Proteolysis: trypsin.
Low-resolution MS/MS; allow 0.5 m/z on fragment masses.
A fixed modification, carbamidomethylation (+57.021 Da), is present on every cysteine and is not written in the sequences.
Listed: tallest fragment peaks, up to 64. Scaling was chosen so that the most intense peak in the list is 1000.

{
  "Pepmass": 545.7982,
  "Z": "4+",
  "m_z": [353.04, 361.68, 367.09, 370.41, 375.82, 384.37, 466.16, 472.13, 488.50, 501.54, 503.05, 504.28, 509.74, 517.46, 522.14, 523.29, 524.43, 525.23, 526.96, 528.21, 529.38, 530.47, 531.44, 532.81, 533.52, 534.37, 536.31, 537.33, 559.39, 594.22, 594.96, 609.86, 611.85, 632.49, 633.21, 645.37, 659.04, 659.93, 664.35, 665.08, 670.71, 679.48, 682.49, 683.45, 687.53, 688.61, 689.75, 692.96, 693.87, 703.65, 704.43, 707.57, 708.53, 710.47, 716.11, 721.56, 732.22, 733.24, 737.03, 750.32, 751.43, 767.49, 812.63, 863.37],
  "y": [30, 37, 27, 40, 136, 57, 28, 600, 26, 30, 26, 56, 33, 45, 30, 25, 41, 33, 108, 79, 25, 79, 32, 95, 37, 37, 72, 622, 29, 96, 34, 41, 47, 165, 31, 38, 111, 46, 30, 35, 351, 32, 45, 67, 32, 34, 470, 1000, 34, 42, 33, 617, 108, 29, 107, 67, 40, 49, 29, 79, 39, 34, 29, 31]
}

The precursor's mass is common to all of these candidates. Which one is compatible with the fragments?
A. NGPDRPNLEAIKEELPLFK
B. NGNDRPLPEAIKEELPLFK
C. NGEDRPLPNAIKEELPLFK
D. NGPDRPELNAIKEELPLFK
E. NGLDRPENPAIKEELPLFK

B, that is, NGNDRPLPEAIKEELPLFK. Matches among the b and y ions: 11 for A, 15 for B, 8 for C, 10 for D and 10 for E.

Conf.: near certain
Assigned peaks: 504.28: y4, 659.04: y11^2+, 707.57: y12^2+, 472.13: y12^3+, 632.49: y16^3+, 670.71: y17^3+, 689.75: y18^3+, 767.49: b7, 532.81: b10^2+, 594.22: y10^2+ or y15^3+